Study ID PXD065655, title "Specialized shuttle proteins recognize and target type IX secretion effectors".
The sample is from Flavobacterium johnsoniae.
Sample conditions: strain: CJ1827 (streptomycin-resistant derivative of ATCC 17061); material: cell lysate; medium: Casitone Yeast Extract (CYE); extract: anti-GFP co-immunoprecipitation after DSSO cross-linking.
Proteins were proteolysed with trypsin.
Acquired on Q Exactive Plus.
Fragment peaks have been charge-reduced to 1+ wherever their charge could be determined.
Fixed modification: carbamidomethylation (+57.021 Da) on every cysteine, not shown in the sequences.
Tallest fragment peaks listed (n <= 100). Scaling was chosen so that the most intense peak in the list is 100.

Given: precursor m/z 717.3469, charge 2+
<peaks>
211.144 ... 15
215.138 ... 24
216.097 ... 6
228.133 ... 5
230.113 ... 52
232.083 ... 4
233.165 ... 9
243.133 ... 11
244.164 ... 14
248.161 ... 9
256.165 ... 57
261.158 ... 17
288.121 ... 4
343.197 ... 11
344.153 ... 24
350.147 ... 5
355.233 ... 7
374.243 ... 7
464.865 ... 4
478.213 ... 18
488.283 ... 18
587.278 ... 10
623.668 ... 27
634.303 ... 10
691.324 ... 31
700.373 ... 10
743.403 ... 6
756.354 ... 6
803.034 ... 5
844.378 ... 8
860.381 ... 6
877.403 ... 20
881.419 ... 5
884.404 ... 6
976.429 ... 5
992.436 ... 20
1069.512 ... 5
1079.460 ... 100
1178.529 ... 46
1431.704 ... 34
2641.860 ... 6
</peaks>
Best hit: GVVVSDWGGVN[+0.9840]DTK [fairly high, 95%]
Modified residues: deamidation on N11
Mass error: -2.9 ppm
Backbone bonds with an ion: 8 of 13
Precursor neutral mass: 1432.679 Da
Residues whose order the peaks leave open: G1-V3, G9-V10, N11-D12, T13-K14
Annotation:
248.161  y2 +TK
478.213  y4 +N[+0.9840]D
634.303  y6 +GV
691.324  y7 +G
877.403  y8 +W
992.436  y9 +D
1079.460  y10 +S
1178.529  y11 +V
256.165  b3 +GVV
355.233  b4 +V
860.381  y8-NH3